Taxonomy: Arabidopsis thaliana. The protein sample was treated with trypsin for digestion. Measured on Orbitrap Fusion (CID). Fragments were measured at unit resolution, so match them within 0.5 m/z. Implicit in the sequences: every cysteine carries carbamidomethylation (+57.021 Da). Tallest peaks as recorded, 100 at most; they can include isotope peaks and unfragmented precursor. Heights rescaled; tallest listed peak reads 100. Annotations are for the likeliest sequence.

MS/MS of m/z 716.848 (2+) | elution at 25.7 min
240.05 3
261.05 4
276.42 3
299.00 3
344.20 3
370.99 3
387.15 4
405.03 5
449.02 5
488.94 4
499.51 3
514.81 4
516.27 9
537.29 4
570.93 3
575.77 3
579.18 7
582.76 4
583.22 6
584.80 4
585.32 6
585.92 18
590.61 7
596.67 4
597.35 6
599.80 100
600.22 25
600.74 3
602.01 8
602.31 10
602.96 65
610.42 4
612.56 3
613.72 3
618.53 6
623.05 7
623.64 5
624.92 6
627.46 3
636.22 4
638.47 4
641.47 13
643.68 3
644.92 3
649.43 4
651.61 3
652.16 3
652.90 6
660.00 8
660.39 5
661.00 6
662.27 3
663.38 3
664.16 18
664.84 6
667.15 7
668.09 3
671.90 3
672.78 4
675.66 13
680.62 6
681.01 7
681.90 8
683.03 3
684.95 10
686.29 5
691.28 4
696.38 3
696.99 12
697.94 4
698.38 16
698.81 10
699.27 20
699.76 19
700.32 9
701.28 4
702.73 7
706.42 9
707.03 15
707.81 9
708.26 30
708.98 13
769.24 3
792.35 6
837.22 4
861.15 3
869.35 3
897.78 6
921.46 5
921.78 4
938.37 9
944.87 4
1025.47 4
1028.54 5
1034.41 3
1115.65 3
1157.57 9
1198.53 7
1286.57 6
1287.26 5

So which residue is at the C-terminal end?
Lysine (K).

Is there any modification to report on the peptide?
Modifications to report: none.

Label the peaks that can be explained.
664.16	y5
792.35	y6 +Q
921.46	y7 +E
1034.41	y8 +L
641.47	b5
1028.54	b8 +QQM
1157.57	b9 +E
1286.57	b10 +E
708.26	precursor-H2O 2+

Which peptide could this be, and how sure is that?
- NRQLEQQMEEK (firm, 99%)

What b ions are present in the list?
b5, b8, b9 and b10.

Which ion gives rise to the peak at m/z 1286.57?
m/z 1286.57, ion b10, the first 10 residues (NRQLEQQMEE), charge 1+.

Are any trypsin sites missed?
Missed sites: 1, after R2.

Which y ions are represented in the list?
y5, y6, y7 and y8.